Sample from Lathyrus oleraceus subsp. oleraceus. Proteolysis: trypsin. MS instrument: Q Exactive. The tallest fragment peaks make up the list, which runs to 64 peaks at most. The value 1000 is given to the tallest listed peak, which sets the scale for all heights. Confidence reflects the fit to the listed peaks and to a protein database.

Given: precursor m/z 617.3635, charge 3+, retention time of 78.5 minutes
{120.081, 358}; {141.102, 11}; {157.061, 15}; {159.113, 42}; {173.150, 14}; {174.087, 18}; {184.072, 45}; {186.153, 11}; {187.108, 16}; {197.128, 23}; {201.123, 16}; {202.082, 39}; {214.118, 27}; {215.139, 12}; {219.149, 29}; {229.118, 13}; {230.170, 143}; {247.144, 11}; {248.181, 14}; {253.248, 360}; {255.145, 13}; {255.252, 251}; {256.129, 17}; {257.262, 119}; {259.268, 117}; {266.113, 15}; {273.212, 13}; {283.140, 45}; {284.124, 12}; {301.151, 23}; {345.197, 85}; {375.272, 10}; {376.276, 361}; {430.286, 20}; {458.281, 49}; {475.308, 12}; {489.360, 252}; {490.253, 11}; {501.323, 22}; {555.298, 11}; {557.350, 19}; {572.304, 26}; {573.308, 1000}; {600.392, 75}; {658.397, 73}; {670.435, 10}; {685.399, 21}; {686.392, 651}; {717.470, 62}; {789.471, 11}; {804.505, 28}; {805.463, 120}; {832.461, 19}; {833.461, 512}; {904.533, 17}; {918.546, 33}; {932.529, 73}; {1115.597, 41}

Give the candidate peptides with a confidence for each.
1. (+229.16)-DLDIFVNSVEIK(+229.16): 99%

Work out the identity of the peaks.
b3: 573.31
b4: 686.39
b5: 833.46
y1: 376.28
imm(F): 120.08
y2: 489.36
intact tag: 230.17
a5: 805.46
b1: 345.20
y3-H2O: 600.39
b6: 932.53
a4: 658.40
y4: 717.47
b2: 458.28
NS-H2O internal: 184.07
VNS-H2O internal: 283.14
SV-CO internal: 159.11
b8-H2O: 1115.60
NS internal: 202.08
y6: 918.55
FV-CO internal: 219.15
y5: 804.51
VN internal: 214.12
VNS internal: 301.15
a2: 430.29
NS-CO internal: 174.09
a6: 904.53
LD-CO internal: 201.12
SV internal: 187.11
LD internal: 229.12
b3-H2O: 555.30
FV internal: 247.14

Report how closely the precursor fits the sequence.
Error in ppm: +4.5 (calculated m/z 617.3607).

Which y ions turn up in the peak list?
y1, y2, y4, y5 and y6.

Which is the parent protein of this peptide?
Vicilin (P13918, Pisum sativum), residues 283 to 294; it is shared, with other genes numbering 5.

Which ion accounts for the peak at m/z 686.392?
Assignment for m/z 686.392: b4, i.e. the first 4 residues (DLDI), charge 1+.